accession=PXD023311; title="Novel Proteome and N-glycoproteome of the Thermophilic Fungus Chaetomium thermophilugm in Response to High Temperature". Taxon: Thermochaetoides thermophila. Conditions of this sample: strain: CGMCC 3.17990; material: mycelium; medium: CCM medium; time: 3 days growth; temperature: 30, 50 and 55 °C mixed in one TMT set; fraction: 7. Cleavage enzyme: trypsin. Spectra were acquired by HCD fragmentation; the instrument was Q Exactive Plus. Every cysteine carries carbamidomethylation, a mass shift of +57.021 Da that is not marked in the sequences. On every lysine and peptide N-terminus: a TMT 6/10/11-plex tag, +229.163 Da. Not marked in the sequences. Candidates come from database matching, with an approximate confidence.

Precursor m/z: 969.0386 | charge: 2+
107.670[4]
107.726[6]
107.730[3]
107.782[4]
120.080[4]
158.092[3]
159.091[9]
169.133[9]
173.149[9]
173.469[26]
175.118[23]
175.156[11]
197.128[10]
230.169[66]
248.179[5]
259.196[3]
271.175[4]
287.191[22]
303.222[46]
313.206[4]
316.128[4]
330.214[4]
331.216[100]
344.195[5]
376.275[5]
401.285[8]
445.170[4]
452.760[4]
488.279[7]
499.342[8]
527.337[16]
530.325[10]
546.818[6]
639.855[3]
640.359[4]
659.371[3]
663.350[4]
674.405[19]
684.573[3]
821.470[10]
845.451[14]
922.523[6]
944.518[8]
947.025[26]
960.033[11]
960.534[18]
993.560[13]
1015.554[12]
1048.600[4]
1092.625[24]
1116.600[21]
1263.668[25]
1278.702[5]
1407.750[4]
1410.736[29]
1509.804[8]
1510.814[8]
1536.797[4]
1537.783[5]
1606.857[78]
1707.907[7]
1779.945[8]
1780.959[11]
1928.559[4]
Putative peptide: TPVFFTAVWEELLR
Estimated probability: 99%
Other contenders: none
Mods: only the fixed ones | Elemental formula: C91[13C]4H142N19[15N]O23 | Theoretical neutral mass: 1936.0661 Da | Intensity explained: 77% | Bonds covered: 12 of 13 | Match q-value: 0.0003 | Protein's organism: Chaetomium thermophilum | Order not shown by the fragments: none
Peak annotations: y1 175.12, y3 401.29, y4 530.33, y5 659.37, y6 845.45, y7 944.52, y8 1015.55, y9 1116.60, y10 1263.67, y11 1410.74, y12 1509.80, y13 1606.86, b1 331.22, b3 527.34, b4 674.41, b5 821.47, b6 922.52, b7 993.56, b8 1092.63, b9 1278.70, b10 1407.75, b11 1536.80, y1-NH3 158.09, y2-NH3 271.18, a1 303.22, a3 499.34, precursor-H2O^2+ 960.03, int. PV-CO 169.13, int. PV 197.13, int. WE 316.13, int. PVF 344.20, int. WEE 445.17, int. PVFFTA 663.35, immonium F 120.08, immonium W 159.09, cleaved tag 230.17, precursor-H2O^2+ iso1 960.53, y12 iso1 1510.81